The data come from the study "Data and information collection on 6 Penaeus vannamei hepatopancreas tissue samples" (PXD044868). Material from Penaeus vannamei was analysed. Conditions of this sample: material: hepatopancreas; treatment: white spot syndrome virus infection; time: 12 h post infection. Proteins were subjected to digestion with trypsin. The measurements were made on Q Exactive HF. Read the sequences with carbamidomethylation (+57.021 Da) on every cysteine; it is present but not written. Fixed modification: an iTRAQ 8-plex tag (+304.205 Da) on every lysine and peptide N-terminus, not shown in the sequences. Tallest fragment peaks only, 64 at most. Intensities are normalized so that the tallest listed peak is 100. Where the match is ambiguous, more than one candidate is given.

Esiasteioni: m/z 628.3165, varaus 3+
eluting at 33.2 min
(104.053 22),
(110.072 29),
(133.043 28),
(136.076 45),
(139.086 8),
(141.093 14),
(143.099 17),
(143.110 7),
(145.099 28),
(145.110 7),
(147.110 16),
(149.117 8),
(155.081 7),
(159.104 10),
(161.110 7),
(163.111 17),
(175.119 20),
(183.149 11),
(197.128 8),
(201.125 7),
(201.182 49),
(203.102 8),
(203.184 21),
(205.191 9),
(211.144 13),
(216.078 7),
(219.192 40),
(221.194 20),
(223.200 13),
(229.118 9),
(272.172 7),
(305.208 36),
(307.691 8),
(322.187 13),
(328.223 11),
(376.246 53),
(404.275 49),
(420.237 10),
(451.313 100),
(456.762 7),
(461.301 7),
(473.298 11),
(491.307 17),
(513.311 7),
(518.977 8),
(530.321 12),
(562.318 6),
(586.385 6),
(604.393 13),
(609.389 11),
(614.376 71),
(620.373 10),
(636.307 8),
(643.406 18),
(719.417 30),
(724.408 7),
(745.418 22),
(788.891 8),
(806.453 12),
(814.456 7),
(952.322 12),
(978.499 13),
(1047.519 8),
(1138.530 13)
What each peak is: 451.313 y1, 614.376 y2, 307.691 y2^2, 745.418 y3, 404.275 b1, 491.307 b2, 604.393 b3, 719.417 b4, 806.453 b5, 978.499 b7, 1138.530 b8, 473.298 b2-H2O, 586.385 b3-H2O, 104.053 immonium M, 133.043 immonium C(cam), 136.076 immonium Y, 305.208 tag ion
Peptide call: VSLDSN[+0.9840]GCMYK, 0.95
Calculated monoisotopic mass: 1881.9426 Da
Intensity explained: 44%
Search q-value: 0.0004
Order not fixed by the main ion series: N6-G7